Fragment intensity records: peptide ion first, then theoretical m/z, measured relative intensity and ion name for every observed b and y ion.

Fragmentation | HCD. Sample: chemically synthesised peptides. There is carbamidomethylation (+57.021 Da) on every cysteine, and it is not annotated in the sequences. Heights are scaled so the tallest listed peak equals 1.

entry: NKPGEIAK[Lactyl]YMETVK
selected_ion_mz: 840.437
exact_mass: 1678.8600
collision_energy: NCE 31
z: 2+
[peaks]
(147.113,0.37) [y1] (243.145,0.53) [b2] (246.181,0.15) [y2] (340.198,0.07) [b3]
(347.229,0.12) [y3] (476.271,0.06) [y4] (485.749,0.02) [y7++] (526.262,0.04) [b5]
(537.285,0.16) [b9++] (607.312,0.11) [y5] (639.346,0.07) [b6] (642.331,0.03) [y10++]
(667.326,0.01) [b11++] (717.850,0.01) [b12++] (719.368,0.92) [y12++] (770.375,0.19) [y6]
(783.416,0.10) [y13++] (910.499,0.02) [b8] (970.491,0.26) [y7] (1041.529,0.30) [y8]
(1073.563,0.02) [b9] (1154.613,0.11) [y9] (1204.603,0.01) [b10] (1283.655,0.07) [y10]
(1333.646,0.01) [b11] (1340.677,0.21) [y11] (1434.693,0.01) [b12] (1437.729,1.00) [y12]
//

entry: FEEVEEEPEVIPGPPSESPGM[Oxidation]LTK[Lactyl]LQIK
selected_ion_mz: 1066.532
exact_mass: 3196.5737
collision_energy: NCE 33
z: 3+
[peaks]
(147.113,0.61) [y1] (260.197,0.34) [y2] (277.118,0.55) [b2] (388.255,0.32) [y3]
(406.161,0.80) [b3] (501.340,0.47) [y4] (505.229,0.27) [b4] (634.272,0.39) [b5]
(763.314,0.23) [b6] (802.503,0.25) [y6] (857.458,1.00) [y15++] (892.357,0.36) [b7]
(934.495,0.78) [y17++] (1216.697,0.66) [y10] (1303.729,0.24) [y11]
//

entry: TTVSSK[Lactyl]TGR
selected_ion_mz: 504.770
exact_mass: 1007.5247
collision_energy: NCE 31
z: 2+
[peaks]
(175.119,0.65) [y1] (203.103,0.32) [b2] (232.140,0.03) [y2] (302.171,0.01) [b3]
(333.188,0.08) [y3] (354.188,0.02) [y6++] (403.722,0.07) [y7++] (454.246,0.01) [y8++]
(533.304,0.03) [y4] (620.336,0.31) [y5] (676.351,0.07) [b6] (707.368,1.00) [y6]
(806.437,0.43) [y7] (834.420,0.01) [b8] (907.484,0.03) [y8]
//

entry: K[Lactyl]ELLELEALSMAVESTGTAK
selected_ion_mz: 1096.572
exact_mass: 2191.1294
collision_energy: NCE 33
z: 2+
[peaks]
(147.113,0.10) [y1] (218.150,0.03) [y2] (319.198,0.03) [y3] (330.166,0.60) [b2]
(376.219,0.12) [y4] (443.250,1.00) [b3] (477.267,0.06) [y5] (556.334,0.11) [b4]
(564.299,0.32) [y6] (685.377,0.16) [b5] (693.341,0.23) [y7] (792.410,0.21) [y8]
(863.447,0.22) [y9] (927.503,0.03) [b7] (994.487,0.22) [y10] (998.540,0.08) [b8]
(1081.519,0.57) [y11] (1194.604,0.33) [y12] (1265.641,0.38) [y13] (1394.683,0.39) [y14]
(1507.767,0.21) [y15] (1636.810,0.24) [y16] (1749.894,0.09) [y17] (1862.978,0.04) [y18]
//

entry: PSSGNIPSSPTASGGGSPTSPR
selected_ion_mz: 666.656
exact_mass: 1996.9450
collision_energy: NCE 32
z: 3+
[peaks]
(175.119,0.26) [y1] (185.092,0.10) [b2] (272.124,0.05) [b3] (272.172,0.11) [y2]
(279.156,0.08) [y5++] (322.672,0.03) [y6++] (359.204,0.13) [y3] (408.204,0.09) [y9++]
(443.188,0.29) [b5] (451.720,0.05) [y10++] (460.251,0.02) [y4] (487.239,0.06) [y11++]
(537.762,0.02) [y12++] (556.273,1.00) [b6] (557.304,0.92) [y5] (586.289,0.15) [y13++]
(629.805,0.10) [y14++] (644.336,0.14) [y6] (653.325,0.02) [b7] (701.358,0.21) [y7]
(721.847,0.18) [y16++] (740.357,0.04) [b8] (758.379,0.29) [y8] (815.401,0.58) [y9]
(827.389,0.14) [b9] (902.433,0.63) [y10] (973.470,0.29) [y11] (1025.490,0.02) [b11]
(1074.517,0.04) [y12] (1096.527,0.05) [b12] (1171.570,0.10) [y13] (1183.559,0.03) [b13]
(1240.580,0.03) [b14] (1258.602,0.01) [y14] (1345.634,0.01) [y15]
//

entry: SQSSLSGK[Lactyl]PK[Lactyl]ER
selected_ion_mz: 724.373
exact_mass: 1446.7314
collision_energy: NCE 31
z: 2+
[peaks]
(175.119,1.00) [y1] (216.098,0.88) [b2] (303.130,0.16) [b3] (304.162,0.04) [y2]
(390.162,0.13) [b4] (429.738,0.01) [y6++] (572.796,0.06) [b10++] (601.330,0.85) [y4]
(647.299,0.05) [b7] (801.446,0.17) [y5] (847.416,0.04) [b8] (858.468,0.33) [y6]
(944.468,0.12) [b9] (945.500,0.64) [y7] (1058.584,0.50) [y8] (1145.616,0.19) [y9]
(1232.648,0.42) [y10]
//

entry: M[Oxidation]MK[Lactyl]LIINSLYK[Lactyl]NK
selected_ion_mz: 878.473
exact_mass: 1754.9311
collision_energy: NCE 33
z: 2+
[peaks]
(147.113,0.06) [y1] (261.156,0.24) [y2] (279.083,0.41) [b2] (461.272,0.44) [y3]
(479.199,1.00) [b3] (592.283,0.43) [b4] (624.335,0.37) [y4] (705.367,0.13) [b5]
(737.419,0.09) [y5] (824.451,0.23) [y6] (938.494,0.49) [y7] (1019.526,0.03) [b8]
(1051.578,0.69) [y8] (1164.662,0.58) [y9] (1277.746,0.33) [y10] (1477.862,0.25) [y11]
//

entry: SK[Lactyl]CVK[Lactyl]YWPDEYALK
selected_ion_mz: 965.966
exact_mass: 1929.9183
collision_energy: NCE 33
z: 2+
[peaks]
(147.113,0.70) [y1] (260.197,0.29) [y2] (288.155,0.52) [b2] (331.234,0.13) [y3]
(623.340,0.16) [y5] (835.420,1.00) [y7] (1021.499,0.50) [y8] (1096.513,0.22) [b7]
(1184.562,0.28) [y9] (1384.678,0.17) [y10]
//